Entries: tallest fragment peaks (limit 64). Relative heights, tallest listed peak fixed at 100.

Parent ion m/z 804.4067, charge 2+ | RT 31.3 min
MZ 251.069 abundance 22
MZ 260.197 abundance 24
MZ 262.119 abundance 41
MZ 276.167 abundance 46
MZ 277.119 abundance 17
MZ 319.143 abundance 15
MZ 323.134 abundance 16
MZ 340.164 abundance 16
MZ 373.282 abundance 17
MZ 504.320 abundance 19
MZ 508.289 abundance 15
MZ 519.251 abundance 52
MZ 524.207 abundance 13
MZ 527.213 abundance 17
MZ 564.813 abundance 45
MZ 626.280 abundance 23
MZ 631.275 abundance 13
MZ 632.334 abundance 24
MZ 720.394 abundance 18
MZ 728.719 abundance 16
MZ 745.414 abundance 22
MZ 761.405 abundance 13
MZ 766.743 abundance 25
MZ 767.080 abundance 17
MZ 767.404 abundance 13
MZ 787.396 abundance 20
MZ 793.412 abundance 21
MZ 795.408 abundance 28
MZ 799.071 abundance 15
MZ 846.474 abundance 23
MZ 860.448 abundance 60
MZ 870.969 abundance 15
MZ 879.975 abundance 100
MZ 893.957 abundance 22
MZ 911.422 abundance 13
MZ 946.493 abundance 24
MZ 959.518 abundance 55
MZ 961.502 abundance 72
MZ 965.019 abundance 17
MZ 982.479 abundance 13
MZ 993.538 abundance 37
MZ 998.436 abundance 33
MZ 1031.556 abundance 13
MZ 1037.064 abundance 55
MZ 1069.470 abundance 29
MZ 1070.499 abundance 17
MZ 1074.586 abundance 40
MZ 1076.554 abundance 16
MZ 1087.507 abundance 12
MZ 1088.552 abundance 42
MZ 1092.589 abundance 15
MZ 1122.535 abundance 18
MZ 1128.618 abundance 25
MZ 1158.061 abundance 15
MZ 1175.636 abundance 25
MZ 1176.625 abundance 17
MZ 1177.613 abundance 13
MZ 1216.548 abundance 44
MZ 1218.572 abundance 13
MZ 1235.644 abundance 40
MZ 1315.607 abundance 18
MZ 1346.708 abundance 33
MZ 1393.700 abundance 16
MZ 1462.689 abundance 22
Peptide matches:
1. VDGTFEVDLLGADTR (prob. 0.90)
Monoisotopic mass: 1606.7839 Da; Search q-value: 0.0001; Source protein: Lipoprotein (MXAN_5297, Q1D1M5); Location: 61-75; Residues the ladder does not order: V1-D2, G3-T4, G11-D13, T14-R15
Fragment ions:
276.167,y(2)
519.251,y(5)
632.334,y(6)
745.414,y(7)
860.448,y(8)
959.518,y(9)
1088.552,y(10)
1235.644,y(11)
1393.700,y(13)
631.275,b(6)-H2O
795.408,p-H2O++

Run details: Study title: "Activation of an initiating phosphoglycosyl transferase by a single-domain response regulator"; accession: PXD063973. The biological material was derived from Myxococcus xanthus DK 1622. The sample: strain: DK1622 background; material: cells. Digestion enzyme: trypsin. Mass spectrometer Orbitrap Exploris 480, fragmentation HCD.